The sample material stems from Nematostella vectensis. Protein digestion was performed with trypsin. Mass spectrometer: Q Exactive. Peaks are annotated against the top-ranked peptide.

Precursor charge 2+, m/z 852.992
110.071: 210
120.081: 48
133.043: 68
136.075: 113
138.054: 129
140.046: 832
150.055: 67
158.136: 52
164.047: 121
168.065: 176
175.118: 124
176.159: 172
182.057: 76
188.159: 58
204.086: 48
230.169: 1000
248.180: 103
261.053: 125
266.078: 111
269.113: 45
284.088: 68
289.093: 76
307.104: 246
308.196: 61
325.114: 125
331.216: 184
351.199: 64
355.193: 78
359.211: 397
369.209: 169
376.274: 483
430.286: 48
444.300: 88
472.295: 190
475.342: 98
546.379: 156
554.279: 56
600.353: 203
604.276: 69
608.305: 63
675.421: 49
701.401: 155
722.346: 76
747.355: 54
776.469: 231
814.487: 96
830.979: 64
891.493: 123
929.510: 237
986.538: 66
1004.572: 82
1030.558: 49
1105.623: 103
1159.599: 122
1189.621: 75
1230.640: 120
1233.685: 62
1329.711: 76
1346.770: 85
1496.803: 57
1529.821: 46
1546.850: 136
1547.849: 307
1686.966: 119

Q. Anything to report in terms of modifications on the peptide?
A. Yep: a TMT 6/10/11-plex tag on the N-terminus and a TMT 6/10/11-plex tag on K11.

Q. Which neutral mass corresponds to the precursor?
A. Take the m/z, subtract 1.00728, multiply what remains by 2, and you get 1703.969 Da.

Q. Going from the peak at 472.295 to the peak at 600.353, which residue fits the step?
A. The peaks are 128.058 apart, matching glutamine (Q) with residue mass 128.059.

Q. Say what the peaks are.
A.
| m/z | ion |
|---|---|
| 230.169 | tag ion |
| 331.216 | a(1) |
| 359.211 | b(1) |
| 376.274 | y(1) |
| 444.300 | a(2) |
| 472.295 | b(2) |
| 475.342 | y(2) |
| 546.379 | y(3) |
| 600.353 | b(3) |
| 675.421 | y(4) |
| 701.401 | b(4) |
| 776.469 | y(5) |
| 814.487 | b(5) |
| 891.493 | y(6) |
| 929.510 | b(6) |
| 1004.572 | y(7) |
| 1030.558 | b(7) |
| 1105.623 | y(8) |
| 1159.599 | b(8) |
| 1230.640 | b(9) |
| 1233.685 | y(9) |
| 1329.711 | b(10) |
| 1346.770 | y(10) |

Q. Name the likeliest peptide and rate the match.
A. [+229.1629]-ELQTLDTEAVK[+229.1629], near certain, 99%